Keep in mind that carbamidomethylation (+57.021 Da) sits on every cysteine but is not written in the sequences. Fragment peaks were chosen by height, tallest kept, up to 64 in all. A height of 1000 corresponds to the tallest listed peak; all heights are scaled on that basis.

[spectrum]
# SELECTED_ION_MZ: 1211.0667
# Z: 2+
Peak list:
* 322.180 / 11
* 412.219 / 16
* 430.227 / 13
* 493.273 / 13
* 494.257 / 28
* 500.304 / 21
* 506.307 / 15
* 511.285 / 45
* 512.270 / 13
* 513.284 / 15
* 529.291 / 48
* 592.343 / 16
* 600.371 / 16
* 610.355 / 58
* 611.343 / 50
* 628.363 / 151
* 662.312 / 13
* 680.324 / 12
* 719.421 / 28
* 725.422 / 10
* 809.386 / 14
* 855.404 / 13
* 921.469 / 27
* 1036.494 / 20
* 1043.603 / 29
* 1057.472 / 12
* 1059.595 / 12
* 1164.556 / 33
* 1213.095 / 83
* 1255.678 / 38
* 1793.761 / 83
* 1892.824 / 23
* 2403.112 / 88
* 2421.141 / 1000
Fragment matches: 855.40: y7 | 1057.47: y9 | 1793.76: y16 | 1892.82: y17 | 430.23: b4 | 529.29: b5 | 628.36: b6 | 725.42: b7 | 412.22: b4-H2O | 511.29: b5-H2O | 512.27: b5-NH3 | 610.36: b6-H2O | 611.34: b6-NH3 | 600.37: a6
Peptide candidates:
1. QTVTVVPGGCFFASDDSFAM(+15.99)IR | fairly high
Modified residues: oxidation on M20; Molecular formula: C106H161N27O34S2; Calculated monoisotopic mass: 2420.1141 Da; Error: +2.0 ppm; Matched intensity: 27%; Backbone bonds with an ion: 6 of 21; Stretches of unproven order: Q1-T4, G8-A13, S14-D15, D16-R22

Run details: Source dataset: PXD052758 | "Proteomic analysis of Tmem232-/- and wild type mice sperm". Sampled organism(s): Mus musculus. Conditions of this sample: material: sperm from caudal epididymis; time: 8 weeks old; multiplexed genotypes: Tmem232 knockout and wild type. Digest: trypsin. Data were collected on timsTOF Pro. Peaks come from MaxQuant's processed lists, in which most multiply charged fragments are given as 1+.